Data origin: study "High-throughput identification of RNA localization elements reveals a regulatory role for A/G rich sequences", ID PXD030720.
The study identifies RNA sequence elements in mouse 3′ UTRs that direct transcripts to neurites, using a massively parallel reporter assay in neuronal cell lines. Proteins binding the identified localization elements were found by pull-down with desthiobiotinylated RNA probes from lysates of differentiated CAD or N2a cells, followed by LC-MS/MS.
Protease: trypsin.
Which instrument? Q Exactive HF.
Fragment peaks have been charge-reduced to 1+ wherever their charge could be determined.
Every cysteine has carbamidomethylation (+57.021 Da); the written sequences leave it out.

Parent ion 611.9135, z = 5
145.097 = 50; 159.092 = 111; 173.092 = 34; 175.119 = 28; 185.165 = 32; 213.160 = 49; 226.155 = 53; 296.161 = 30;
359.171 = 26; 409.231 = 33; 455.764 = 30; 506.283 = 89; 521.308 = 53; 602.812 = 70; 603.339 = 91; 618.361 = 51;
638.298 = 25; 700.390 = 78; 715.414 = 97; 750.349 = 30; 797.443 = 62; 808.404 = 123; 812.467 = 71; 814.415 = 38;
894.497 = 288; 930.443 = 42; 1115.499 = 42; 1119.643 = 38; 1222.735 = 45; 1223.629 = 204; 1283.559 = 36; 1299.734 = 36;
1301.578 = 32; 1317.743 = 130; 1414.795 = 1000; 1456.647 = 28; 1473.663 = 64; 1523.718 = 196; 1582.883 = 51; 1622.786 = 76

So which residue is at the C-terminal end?
R, arginine.

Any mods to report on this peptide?
The answer is no.

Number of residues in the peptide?
28 amino acid residues.

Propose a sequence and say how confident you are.
TAWTENARPSETEPAPPTPKPPPPPPHR (confidence 99%)

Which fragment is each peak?
1414.795 y13+, 894.497 y8+, 1317.743 y12+, 159.092 imm. W, 603.339 y5+, 506.283 y4+, 700.390 y6+, 1473.663 b13+, 797.443 y7+, 521.308 internal PPTPK, 226.155 internal PK, 618.361 internal PPTPKP, 1582.883 y15+, 145.097 a2+, 930.443 b8+, 1119.643 y10+, 1299.734 y12-H2O+, 173.092 b2+, 409.231 y3+, 296.161 internal PPT, 175.119 y1+, 1456.647 b13-NH3+, 359.171 b3+

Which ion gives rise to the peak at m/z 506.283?
That's y4+ at m/z 506.283, in other words the last 4 residues (PPHR), charge 1+.

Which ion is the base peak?
It is y13+ at m/z 1414.795: the last 13 residues (PPTPKPPPPPPHR), charge 1+.

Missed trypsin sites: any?
No missed sites.

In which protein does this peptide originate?
Protein PRRC2A (Prrc2a, Q7TSC1), residues 388 to 415.